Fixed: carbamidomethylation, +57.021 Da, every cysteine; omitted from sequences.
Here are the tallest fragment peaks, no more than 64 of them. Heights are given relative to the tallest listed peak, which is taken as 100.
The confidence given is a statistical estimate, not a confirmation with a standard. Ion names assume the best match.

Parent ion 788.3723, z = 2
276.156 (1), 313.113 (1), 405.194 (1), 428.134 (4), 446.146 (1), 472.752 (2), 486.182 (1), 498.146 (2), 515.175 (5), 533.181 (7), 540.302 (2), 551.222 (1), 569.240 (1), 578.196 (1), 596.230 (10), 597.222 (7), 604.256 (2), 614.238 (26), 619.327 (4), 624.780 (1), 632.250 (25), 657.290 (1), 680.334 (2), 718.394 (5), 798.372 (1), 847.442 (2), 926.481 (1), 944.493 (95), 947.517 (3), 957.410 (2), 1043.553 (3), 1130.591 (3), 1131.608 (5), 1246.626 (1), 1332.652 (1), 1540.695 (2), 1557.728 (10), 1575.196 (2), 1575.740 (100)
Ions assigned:
y2+ 276.16
b3-H2O+ 313.11
y3+ 405.19
b4-H2O+ 428.13
b4+ 446.15
y7++ 472.75
b5-H2O+ 515.18
b5+ 533.18
internal PEVK[hydroxyisobutyryl] 540.30
a6+ 604.26
b6-H2O+ 614.24
y4+ 619.33
b6+ 632.25
y11++ 680.33
y5+ 718.39
y6+ 847.44
y7-H2O+ 926.48
y7+ 944.49
b9+ 957.41
y8+ 1043.55
y9+ 1130.59
precursor+ 1575.74
Peptide call: ESNDSVPEVK[hydroxyisobutyryl]EEK - good, 90%
Modifications: hydroxyisobutyrylation on K10 | Molecular formula: C65H106N16O29 | Calculated monoisotopic mass: 1574.7312 Da | Error: -0.7 ppm | Share of listed intensity explained: 85% | Bonds covered: 9 of 12 | Taxon: Mus musculus | Neutral mass: 1574.730 Da

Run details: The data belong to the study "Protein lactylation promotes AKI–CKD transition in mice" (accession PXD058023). organism=Mus musculus. Sample details: material: kidney. Cleaved with trypsin. Run on timsTOF Pro. Fragment m/z values are singly charged equivalents where a charge could be assigned, and as recorded otherwise.